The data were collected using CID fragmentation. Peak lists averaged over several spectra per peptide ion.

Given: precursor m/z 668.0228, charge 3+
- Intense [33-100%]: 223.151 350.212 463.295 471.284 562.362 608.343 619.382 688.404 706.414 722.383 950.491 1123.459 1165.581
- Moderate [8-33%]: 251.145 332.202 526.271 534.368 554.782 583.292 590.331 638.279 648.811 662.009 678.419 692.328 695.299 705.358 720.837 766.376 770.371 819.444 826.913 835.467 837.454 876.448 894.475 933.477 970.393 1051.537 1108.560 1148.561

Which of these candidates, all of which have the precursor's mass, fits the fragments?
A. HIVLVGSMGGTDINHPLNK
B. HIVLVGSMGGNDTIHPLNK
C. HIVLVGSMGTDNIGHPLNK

Answer: A

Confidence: 99%
Marked peaks: 471.284 is y4 | 608.343 is y5 | 722.383 is y6 | 835.467 is y7 | 950.491 is y8 | 1051.537 is y9 | 526.271 is y9^2 | 1108.560 is y10 | 554.782 is y10^2 | 1165.581 is y11 | 583.292 is y11^2 | 648.811 is y12^2 | 692.328 is y13^2 | 720.837 is y14^2 | 770.371 is y15^2 | 826.913 is y16^2 | 876.448 is y17^2 | 251.145 is b2 | 350.212 is b3 | 463.295 is b4 | 562.362 is b5 | 619.382 is b6 | 706.414 is b7 | 837.454 is b8 | 894.475 is b9 | 766.376 is b15^2 | 705.358 is y6-NH3 | 1148.561 is y11-NH3 | 332.202 is b3-H2O | 688.404 is b7-H2O | 819.444 is b8-H2O | 933.477 is b10-H2O | 223.151 is a2 | 534.368 is a5 | 678.419 is a7 | 662.009 is prec-H2O^3